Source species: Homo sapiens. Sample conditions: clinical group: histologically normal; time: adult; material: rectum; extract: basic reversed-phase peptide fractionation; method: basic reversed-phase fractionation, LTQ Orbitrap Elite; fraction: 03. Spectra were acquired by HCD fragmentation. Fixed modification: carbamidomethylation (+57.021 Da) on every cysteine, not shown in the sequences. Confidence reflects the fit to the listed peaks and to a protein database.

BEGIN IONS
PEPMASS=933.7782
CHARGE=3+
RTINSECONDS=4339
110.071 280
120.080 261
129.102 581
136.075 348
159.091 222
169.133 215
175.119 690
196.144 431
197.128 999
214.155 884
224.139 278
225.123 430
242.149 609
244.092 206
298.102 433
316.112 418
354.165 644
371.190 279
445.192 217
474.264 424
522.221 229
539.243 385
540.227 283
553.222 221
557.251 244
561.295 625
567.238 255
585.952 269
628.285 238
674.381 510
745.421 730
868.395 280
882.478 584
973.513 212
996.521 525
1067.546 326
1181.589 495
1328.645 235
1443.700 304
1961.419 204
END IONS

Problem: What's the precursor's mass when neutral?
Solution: A neutral mass of 2798.313 Da follows from (m/z − 1.00728) × 3.

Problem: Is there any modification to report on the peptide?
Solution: No, there is none to report.

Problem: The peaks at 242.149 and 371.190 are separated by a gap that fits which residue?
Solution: That is a gap of 129.041, so it matches glutamate (E) (residue mass 129.043).

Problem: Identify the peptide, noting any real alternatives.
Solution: {"QLEADLTDVQDENFNANHALSGLER": "very high, 99%"}

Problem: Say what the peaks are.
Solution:
mz,ion
214.155,a2
745.421,y7
175.119,y1
354.165,b3-NH3
561.295,y5
242.149,b2
882.478,y8
996.521,y9
674.381,y6
1181.589,y11
298.102,EAD-H2O internal
225.123,b2-NH3
474.264,y4
316.112,EAD internal
539.243,b5-H2O
1067.546,y10
540.227,b5-NH3
110.071,immonium H
868.395,b8-H2O
371.190,b3
224.139,b2-H2O
120.080,immonium F
557.251,b5
1328.645,y12
445.192,DLTD internal
244.092,QD internal

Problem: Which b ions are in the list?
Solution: b2, b3 and b5.

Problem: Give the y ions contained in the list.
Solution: y1, y4, y5, y6, y7, y8, y9, y10, y11 and y12.